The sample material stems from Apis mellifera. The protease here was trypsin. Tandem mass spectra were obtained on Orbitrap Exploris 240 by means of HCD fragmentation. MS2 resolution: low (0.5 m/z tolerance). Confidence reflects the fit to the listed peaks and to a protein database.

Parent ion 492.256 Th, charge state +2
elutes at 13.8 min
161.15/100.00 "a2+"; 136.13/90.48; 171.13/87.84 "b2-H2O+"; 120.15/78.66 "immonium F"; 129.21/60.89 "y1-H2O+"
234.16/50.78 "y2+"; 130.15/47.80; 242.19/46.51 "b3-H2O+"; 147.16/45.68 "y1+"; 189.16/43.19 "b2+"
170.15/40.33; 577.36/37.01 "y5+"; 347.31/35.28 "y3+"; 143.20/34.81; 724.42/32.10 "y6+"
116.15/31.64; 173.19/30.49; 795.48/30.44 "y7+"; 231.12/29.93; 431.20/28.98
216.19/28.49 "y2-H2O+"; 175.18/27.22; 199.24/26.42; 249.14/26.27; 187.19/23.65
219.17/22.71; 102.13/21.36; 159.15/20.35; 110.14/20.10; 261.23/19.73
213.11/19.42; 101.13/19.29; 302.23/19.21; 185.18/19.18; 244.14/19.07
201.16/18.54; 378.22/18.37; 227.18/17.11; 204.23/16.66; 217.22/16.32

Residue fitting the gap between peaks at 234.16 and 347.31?
The separation is 113.15, consistent with leucine or isoleucine (L/I) at residue mass 113.08.

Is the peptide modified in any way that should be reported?
None.

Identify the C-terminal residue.
Lysine (K).

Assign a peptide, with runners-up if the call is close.
TSAFTEISK
Confidence in the match: firm

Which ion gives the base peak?
Ion: a2+. m/z: 161.15. Corresponds to the first 2 residues (TS), charge 1+, minus CO.

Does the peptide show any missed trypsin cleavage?
None present.

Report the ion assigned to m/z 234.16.
That peak, m/z 234.16, is y2+: the last 2 residues (SK), charge 1+.